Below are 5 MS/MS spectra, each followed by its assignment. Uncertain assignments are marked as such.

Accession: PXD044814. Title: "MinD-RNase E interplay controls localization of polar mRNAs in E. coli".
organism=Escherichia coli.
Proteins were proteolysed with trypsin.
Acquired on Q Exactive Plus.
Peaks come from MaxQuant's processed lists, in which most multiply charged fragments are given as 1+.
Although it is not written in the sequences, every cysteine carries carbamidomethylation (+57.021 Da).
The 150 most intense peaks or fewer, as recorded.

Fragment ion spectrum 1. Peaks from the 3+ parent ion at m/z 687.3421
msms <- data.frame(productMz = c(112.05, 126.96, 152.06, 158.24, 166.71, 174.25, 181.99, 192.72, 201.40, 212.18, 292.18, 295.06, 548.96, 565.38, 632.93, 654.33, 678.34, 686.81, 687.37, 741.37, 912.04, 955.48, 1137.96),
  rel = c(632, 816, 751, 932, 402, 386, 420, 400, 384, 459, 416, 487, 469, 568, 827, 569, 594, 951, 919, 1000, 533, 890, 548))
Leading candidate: unknown

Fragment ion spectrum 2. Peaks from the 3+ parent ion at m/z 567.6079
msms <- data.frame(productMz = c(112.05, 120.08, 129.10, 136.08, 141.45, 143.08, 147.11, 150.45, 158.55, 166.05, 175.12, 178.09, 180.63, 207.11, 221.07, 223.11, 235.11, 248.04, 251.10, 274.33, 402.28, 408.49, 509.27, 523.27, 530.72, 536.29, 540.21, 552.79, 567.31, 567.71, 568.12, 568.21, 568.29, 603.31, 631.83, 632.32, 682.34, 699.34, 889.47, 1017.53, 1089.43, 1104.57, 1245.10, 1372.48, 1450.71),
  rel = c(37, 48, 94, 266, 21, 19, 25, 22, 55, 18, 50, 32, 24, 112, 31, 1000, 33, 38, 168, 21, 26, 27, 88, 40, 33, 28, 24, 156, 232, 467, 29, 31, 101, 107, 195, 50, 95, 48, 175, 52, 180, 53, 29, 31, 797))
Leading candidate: SYSTGTSGAGSDVEKVR
Assignment confidence: 99%
Alternative assignments: none in contention
Mods: none; Bond coverage: 9 of 16; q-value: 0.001
Peak identities: 175.12 [y(1)] | 402.28 [y(3)] | 889.47 [y(8)] | 1017.53 [y(10)] | 509.27 [y(10)²⁺] | 1104.57 [y(11)] | 552.79 [y(11)²⁺] | 603.31 [y(12)²⁺] | 631.83 [y(13)²⁺] | 682.34 [y(14)²⁺] | 1450.71 [y(15)] | 251.10 [b(2)] | 223.11 [a(2)] | 136.08 [immonium Y]

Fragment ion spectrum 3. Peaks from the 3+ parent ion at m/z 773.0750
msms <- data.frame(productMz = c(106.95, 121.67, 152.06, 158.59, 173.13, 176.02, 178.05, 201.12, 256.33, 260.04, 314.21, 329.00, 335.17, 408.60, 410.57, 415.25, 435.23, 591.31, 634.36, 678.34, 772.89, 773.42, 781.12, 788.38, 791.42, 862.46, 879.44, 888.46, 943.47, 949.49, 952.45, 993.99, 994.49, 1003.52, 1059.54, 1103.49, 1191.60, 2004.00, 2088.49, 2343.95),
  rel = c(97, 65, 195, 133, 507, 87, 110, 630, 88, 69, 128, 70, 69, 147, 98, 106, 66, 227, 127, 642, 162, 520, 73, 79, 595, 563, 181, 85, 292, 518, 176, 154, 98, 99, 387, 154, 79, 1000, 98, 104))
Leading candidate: SLITQNNINKNQSALSSSIER
Assignment confidence: 90%
Alternative assignments: none in contention
Mods: none; Bond coverage: 9 of 20; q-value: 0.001
Peak identities: 591.31 [y(5)] | 678.34 [y(6)] | 791.42 [y(7)] | 862.46 [y(8)] | 949.49 [y(9)] | 1191.60 [y(11)] | 2004.00 [y(18)] | 201.12 [b(2)] | 314.21 [b(3)] | 415.25 [b(4)] | 1059.54 [y(10)-H2O] | 879.44 [y(16)-NH3²⁺] | 943.47 [y(17)-NH3²⁺] | 993.99 [y(18)-NH3²⁺] | 173.13 [a(2)] | 994.49 [y(18)-NH3²⁺ iso1]

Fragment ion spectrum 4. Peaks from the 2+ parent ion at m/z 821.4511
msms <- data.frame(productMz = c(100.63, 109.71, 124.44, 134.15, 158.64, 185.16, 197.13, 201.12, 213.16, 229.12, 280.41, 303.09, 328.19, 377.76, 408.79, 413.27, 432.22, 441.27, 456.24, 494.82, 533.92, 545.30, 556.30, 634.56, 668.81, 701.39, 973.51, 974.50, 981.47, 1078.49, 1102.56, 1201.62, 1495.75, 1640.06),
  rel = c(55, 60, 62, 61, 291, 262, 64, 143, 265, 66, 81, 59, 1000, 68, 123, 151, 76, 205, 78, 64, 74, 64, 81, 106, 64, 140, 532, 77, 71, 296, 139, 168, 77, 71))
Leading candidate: LVDIVEPTEKTVDAL
Assignment confidence: 90%
Alternative assignments: none in contention
Mods: none; Bond coverage: 5 of 14; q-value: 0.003
Peak identities: 973.51 [y(9)] | 1102.56 [y(10)] | 1201.62 [y(11)] | 213.16 [b(2)] | 328.19 [b(3)] | 441.27 [b(4)] | 185.16 [a(2)] | 413.27 [a(4)] | 201.12 [int(TV)] | 229.12 [int(DI)] | 456.24 [int(PTEK)]

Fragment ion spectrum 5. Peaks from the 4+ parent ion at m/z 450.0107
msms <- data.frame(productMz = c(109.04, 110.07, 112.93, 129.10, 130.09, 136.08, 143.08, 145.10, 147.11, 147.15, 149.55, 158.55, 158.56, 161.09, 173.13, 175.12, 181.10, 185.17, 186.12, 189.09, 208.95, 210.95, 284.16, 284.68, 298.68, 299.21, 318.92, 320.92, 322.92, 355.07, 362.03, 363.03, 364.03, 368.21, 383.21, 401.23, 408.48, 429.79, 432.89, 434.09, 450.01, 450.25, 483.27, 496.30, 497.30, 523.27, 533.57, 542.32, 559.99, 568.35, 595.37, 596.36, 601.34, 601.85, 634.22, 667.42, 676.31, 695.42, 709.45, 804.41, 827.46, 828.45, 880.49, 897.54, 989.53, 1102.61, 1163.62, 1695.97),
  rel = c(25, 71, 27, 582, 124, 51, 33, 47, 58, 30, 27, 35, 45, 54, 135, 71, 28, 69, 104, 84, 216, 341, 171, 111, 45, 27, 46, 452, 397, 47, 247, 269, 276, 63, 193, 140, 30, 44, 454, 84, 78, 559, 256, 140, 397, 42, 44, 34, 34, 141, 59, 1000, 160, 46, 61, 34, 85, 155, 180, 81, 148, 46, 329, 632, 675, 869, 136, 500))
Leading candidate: unassigned